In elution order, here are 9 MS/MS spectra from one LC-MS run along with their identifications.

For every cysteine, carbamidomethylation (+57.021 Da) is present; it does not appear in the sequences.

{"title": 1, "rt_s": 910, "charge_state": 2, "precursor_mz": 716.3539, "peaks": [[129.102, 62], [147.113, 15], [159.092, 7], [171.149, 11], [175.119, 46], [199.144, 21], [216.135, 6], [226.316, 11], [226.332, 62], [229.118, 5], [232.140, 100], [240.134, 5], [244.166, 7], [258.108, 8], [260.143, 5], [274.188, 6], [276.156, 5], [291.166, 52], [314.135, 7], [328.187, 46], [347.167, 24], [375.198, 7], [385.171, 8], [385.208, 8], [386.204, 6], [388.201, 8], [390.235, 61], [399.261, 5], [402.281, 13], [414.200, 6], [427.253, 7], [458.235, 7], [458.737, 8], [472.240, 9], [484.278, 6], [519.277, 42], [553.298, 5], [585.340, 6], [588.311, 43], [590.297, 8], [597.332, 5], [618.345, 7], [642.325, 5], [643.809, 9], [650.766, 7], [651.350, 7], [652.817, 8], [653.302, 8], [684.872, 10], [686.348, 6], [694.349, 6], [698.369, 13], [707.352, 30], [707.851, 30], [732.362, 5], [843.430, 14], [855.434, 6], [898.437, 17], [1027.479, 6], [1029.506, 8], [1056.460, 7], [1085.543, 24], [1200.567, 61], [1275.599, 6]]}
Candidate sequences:
1. MKQEPVRTDDGR, very high, 99%
Mods: none; Theoretical neutral mass: 1430.6936 Da; Precursor error: -0.3 ppm
Fragment matches: 232.14 = y2 | 1200.57 = b10 | 175.12 = y1 | 707.85 = parent-H2O 2+ iso1 | 707.35 = parent-H2O 2+ | 1085.54 = b9 | 347.17 = y3 | 898.44 = y8-NH3 | 458.74 = y8 2+ iso1 | 388.20 = b3 | 458.24 = y8 2+ | 1027.48 = y9-NH3 | 386.20 = internal-KQE | 260.14 = b2 | 642.33 = y11-NH3 2+

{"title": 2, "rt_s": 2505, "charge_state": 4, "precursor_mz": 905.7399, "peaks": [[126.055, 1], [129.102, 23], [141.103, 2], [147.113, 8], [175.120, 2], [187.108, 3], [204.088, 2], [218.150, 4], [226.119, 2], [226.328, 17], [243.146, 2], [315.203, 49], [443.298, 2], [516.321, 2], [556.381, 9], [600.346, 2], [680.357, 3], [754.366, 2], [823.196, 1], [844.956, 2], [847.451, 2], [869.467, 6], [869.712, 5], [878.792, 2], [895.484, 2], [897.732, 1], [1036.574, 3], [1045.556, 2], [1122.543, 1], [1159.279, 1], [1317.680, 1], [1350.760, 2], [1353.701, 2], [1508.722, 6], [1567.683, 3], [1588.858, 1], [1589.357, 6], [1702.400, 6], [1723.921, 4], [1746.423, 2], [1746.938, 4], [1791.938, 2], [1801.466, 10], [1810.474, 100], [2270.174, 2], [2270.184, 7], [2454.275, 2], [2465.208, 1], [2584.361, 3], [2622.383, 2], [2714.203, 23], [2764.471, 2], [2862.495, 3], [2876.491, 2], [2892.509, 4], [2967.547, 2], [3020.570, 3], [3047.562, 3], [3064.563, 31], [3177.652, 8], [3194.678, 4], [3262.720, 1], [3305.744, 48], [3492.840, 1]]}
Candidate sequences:
1. VKTDRPLPENPYHSRPRPEPSPVIEGDLKPAK, high, 90%
Mods: none; Theoretical neutral mass: 3618.9271 Da; Precursor error: +0.9 ppm
Fragment matches: 1810.47 = parent 2+ | 315.20 = y3 | 3305.74 = b29 | 3064.56 = b27 | 129.10 = y1-H2O | 556.38 = y5 | 147.11 = y1 | 3177.65 = b28 | 218.15 = y2 | 2892.51 = b25 | 1036.57 = b9 | 2584.36 = y23 | 3020.57 = y27 | 1350.76 = y13 | 600.35 = b5 | 2270.17 = b19 | 443.30 = y4 | 2454.28 = b21 | 1588.86 = y28 2+

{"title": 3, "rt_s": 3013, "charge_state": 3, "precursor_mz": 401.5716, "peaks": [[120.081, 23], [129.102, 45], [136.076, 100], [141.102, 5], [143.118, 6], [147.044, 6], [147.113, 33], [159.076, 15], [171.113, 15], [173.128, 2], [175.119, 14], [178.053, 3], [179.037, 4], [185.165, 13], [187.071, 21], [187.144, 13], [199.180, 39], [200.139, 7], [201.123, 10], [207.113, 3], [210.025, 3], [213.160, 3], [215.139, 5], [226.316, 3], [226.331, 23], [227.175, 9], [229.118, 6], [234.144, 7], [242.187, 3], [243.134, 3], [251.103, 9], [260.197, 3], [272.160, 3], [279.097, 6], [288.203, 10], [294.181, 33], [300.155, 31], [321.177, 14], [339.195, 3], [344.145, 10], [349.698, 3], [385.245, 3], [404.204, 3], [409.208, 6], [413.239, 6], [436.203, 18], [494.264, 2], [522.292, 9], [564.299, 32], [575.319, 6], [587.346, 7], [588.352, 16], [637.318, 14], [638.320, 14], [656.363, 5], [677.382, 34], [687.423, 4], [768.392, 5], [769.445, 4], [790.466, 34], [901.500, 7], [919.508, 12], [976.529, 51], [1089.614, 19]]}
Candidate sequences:
1. LLGELLKDSSK, very high, 99%
Mods: none; Theoretical neutral mass: 1201.6918 Da; Precursor error: +1.0 ppm
Fragment matches: 976.53 = y9 | 129.10 = y1-H2O | 199.18 = a2 | 790.47 = y7 | 677.38 = y6 | 147.11 = y1 | 564.30 = y5 | 300.16 = internal-LGE | 1089.61 = y10 | 436.20 = y4 | 321.18 = y3 | 919.51 = y8 | 227.18 = b2 | 901.50 = y8-H2O | 234.14 = y2 | 413.24 = b4 | 385.25 = a4 | 339.20 = y6 2+

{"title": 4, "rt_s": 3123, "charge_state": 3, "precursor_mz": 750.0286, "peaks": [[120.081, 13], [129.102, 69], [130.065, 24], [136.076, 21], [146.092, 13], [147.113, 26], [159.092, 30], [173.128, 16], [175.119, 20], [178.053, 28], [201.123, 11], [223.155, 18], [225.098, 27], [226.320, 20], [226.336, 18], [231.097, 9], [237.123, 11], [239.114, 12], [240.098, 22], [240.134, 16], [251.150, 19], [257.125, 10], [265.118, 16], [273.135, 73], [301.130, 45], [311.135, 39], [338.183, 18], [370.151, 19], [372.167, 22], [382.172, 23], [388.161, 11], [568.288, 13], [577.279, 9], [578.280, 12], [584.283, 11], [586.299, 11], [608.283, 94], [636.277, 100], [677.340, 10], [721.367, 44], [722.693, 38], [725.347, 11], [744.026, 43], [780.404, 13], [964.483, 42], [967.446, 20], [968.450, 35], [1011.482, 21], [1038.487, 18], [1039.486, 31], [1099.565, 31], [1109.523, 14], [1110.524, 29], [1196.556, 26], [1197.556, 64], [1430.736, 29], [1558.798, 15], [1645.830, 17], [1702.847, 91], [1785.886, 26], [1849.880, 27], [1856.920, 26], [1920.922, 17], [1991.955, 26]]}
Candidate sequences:
1. QQAAM(+15.99)GSQGNLSAEVEQATRR, high, 90%
Mods: oxidation on M5; Theoretical neutral mass: 2247.0662 Da; Precursor error: -1.0 ppm
Fragment matches: 1702.85 = y16 | 744.03 = parent-H2O 3+ | 311.14 = b3-NH3 | 1430.74 = y13 | 1849.88 = y17 | 1785.89 = y17-CH4SO | 1991.96 = y19 | 1856.92 = y18-CH4SO | 382.17 = b4-NH3 | 240.10 = b2-NH3 | 175.12 = y1 | 1920.92 = y18 | 1645.83 = y15 | 1558.80 = y14 | 239.11 = b2-H2O | 257.13 = b2

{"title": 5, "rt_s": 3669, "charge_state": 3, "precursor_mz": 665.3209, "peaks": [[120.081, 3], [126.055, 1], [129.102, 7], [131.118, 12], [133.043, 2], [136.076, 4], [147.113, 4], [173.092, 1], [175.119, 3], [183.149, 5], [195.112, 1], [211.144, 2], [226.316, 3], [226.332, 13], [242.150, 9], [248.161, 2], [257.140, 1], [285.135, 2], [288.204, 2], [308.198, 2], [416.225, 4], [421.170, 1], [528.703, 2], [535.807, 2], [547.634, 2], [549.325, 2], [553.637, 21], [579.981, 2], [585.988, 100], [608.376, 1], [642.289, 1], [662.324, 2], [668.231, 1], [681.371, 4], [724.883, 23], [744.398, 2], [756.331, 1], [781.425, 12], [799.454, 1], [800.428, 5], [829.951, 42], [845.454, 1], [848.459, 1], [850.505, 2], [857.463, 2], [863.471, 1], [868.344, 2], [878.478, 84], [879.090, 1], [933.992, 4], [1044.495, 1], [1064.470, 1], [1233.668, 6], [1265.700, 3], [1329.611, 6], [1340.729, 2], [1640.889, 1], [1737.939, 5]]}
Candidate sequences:
1. HFLEDNSDDAELSKFVK, high, 90%
Mods: none; Theoretical neutral mass: 1992.9429 Da; Precursor error: -1.0 ppm
Fragment matches: 129.10 = y1-H2O | 147.11 = y1 | 120.08 = Imm-F | 285.14 = b2 | 850.51 = y7 | 528.70 = b9-NH3 2+ | 257.14 = a2 | 642.29 = b5 | 756.33 = b6 | 608.38 = y5

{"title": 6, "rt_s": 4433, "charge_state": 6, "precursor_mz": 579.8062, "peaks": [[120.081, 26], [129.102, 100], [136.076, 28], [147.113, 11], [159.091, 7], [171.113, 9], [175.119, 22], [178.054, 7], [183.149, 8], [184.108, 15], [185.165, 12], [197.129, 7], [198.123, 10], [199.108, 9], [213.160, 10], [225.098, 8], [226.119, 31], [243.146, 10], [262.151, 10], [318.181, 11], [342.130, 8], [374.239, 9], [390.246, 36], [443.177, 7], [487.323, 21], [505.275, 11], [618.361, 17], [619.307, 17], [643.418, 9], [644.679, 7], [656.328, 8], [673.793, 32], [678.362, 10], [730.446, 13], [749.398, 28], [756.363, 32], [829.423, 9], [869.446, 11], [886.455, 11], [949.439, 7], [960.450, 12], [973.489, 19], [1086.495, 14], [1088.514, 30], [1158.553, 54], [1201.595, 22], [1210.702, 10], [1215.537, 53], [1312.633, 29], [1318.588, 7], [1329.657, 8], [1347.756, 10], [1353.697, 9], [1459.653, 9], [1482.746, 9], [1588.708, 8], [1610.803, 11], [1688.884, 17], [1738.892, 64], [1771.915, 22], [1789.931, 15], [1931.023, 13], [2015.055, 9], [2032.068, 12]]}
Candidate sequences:
1. NKPLLFRPIMELHPEDTLQIDSHMLDSKR, high, 95%
Mods: none; Theoretical neutral mass: 3472.7959 Da; Precursor error: -0.7 ppm
Fragment matches: 390.25 = y3 | 226.12 = b2-NH3 | 1088.51 = y9 | 1312.63 = y11-NH3 | 749.40 = y6 | 120.08 = Imm-F | 175.12 = y1 | 1201.60 = y10 | 973.49 = y8 | 618.36 = y5 | 1931.02 = b16 | 2032.07 = b17 | 886.46 = y7 | 505.28 = y4 | 243.15 = b2 | 1210.70 = b10 | 2015.06 = b17-NH3 | 342.13 = internal-PED | 1329.66 = y11 | 656.33 = y11-H2O 2+ | 443.18 = internal-PEDT

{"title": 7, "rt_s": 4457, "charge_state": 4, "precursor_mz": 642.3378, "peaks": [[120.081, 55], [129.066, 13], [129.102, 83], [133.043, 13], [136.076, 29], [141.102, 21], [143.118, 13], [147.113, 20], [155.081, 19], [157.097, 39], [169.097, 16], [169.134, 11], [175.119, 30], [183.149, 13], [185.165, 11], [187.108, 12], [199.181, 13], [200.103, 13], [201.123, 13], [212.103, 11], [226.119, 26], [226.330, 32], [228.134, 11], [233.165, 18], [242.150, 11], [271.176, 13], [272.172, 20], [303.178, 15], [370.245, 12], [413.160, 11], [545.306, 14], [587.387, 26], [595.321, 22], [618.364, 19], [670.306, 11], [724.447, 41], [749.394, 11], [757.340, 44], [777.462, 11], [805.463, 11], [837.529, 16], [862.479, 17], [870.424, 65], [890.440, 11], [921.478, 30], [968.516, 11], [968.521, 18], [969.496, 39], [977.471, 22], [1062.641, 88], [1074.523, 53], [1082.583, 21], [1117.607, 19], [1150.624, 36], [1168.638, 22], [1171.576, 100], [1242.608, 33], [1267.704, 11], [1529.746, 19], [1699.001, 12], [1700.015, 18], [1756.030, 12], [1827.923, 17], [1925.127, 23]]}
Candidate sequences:
1. KTDLHPIYISVQPPSMDVLEQR, very high, 99%
Mods: none; Theoretical neutral mass: 2565.3261 Da; Precursor error: -1.6 ppm
Fragment matches: 1171.58 = y10 | 1074.52 = y9 | 1150.62 = b10-H2O | 175.12 = y1 | 136.08 = Imm-Y | 977.47 = y8 | 595.32 = b5 | 1168.64 = b10 | 968.52 = b8 | 303.18 = y2 | 545.31 = y4 | 805.46 = b7 | 890.44 = y7 | 1267.70 = b11 | 777.46 = a7

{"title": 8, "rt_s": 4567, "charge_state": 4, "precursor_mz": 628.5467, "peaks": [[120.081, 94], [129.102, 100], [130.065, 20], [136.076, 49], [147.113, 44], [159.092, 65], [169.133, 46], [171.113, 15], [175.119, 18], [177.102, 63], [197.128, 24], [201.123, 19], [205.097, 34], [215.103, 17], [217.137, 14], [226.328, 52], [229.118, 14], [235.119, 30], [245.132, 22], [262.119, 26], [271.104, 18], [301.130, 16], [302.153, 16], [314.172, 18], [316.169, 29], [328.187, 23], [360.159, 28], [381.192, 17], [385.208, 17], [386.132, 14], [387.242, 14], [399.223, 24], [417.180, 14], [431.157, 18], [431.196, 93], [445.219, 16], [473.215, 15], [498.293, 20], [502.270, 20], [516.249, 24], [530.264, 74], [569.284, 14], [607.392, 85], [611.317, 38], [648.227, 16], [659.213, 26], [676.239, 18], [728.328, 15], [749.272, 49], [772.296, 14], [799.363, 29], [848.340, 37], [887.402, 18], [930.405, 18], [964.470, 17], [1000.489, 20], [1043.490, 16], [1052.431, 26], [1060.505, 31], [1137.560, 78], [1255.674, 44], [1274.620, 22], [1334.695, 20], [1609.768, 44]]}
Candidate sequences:
1. WDEMNILATYHPADKDYGLMK, high, 90%
Mods: none; Theoretical neutral mass: 2510.1610 Da; Precursor error: -1.3 ppm
Fragment matches: 129.10 = y1-H2O | 1137.56 = y10 | 159.09 = Imm-W | 136.08 = Imm-Y | 1609.77 = y14 | 147.11 = y1 | 611.32 = y5 | 659.21 = b5-NH3 | 1274.62 = y11 | 431.16 = b3 | 676.24 = b5 | 302.15 = internal-GLM | 473.22 = internal-ATYH | 772.30 = b6-NH3 | 569.28 = y10 2+

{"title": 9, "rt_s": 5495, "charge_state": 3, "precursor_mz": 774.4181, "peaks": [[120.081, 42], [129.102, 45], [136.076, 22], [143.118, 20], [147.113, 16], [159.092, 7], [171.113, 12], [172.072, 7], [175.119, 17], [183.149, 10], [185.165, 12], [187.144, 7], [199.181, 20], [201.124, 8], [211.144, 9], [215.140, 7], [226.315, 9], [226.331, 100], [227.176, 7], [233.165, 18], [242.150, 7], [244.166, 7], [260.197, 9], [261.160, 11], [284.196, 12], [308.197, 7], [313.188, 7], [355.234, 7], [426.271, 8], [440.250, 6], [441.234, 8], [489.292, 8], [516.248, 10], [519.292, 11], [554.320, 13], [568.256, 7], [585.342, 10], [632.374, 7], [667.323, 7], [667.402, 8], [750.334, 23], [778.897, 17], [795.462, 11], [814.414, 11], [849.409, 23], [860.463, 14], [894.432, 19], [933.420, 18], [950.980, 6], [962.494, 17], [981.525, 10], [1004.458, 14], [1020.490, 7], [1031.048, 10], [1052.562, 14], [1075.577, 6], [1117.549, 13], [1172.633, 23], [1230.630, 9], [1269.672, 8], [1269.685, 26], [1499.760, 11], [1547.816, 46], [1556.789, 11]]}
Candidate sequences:
1. TPIEILQADAPPIIVGEEYPR, very high, 99%
Mods: none; Theoretical neutral mass: 2320.2315 Da; Precursor error: +0.4 ppm
Fragment matches: 1269.69 = y11 | 849.41 = y7 | 1172.63 = y10 | 136.08 = Imm-Y | 962.49 = y8 | 175.12 = y1 | 1052.56 = b10 | 554.32 = b5 | 284.20 = a3 | 171.11 = a2 | 795.46 = b7 | 981.53 = b9 | 426.27 = internal-ILQA | 667.40 = b6 | 441.23 = b4 | 313.19 = internal-LQA | 308.20 = internal-PPI | 355.23 = internal-ILQ | 1075.58 = y9

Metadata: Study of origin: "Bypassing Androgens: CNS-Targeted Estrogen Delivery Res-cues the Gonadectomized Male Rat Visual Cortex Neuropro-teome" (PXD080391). Sample from Rattus norvegicus. The study asks how androgen deprivation by orchiectomy changes the visual cortex proteome of male Brown Norway rats. It also tests whether brain-targeted estradiol delivery from DHED prodrug eye drops reverses these changes. The discovery comparison is intact (naive) versus orchiectomized rats, n=5 each; a second set compares orchiectomized rats given DHED or vehicle eye drops for 21 days. The sample: strain: Brown Norway; material: visual cortex; treatment: orchiectomy. Protease for the digest: trypsin. The mass spectrometer was Orbitrap Exploris 480.